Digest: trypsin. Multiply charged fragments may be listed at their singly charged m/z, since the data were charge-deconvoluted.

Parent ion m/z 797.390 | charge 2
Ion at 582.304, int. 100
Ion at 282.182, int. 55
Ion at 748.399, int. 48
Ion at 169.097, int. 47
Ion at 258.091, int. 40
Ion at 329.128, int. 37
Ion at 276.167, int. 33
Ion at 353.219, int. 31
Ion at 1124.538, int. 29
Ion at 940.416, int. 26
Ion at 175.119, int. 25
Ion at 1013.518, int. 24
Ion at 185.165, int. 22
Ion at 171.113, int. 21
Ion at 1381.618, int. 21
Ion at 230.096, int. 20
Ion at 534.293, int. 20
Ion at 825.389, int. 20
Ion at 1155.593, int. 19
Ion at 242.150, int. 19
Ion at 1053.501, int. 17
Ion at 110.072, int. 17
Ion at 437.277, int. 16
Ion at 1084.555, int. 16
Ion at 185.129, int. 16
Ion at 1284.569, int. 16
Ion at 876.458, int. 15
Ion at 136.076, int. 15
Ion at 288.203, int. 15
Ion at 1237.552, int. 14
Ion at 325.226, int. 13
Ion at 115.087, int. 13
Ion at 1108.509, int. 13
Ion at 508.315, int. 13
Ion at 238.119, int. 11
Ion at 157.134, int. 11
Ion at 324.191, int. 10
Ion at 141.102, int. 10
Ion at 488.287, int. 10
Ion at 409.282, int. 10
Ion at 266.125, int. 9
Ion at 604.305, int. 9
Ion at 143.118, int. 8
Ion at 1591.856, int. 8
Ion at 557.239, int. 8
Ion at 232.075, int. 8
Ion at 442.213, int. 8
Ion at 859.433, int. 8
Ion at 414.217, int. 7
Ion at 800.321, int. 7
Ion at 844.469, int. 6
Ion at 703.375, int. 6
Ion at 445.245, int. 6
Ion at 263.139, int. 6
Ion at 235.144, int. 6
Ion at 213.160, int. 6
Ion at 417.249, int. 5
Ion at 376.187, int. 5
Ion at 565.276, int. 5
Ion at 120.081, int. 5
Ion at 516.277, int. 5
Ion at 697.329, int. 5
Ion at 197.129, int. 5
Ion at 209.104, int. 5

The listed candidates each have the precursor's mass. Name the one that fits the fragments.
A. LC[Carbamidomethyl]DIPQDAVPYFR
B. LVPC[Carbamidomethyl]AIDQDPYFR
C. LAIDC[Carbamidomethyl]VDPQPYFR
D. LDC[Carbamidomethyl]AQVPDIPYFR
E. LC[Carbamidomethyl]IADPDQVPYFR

Answer: B (LVPC[Carbamidomethyl]AIDQDPYFR).

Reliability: 0.99
Fragment annotation:
| m/z | ion |
|---|---|
| 175.119 | y1 |
| 582.304 | y4 |
| 697.329 | y5 |
| 825.389 | y6 |
| 940.416 | y7 |
| 1053.501 | y8 |
| 1124.538 | y9 |
| 1284.569 | y10 |
| 1381.618 | y11 |
| 213.160 | b2 |
| 565.276 | y4-NH3 |
| 185.165 | a2 |
| 329.128 | int(PC[Carbamidomethyl]A) |
| 442.213 | int(PC[Carbamidomethyl]AI) |
| 557.239 | int(PC[Carbamidomethyl]AID) |
| 120.081 | F immonium |
| 136.076 | Y immonium |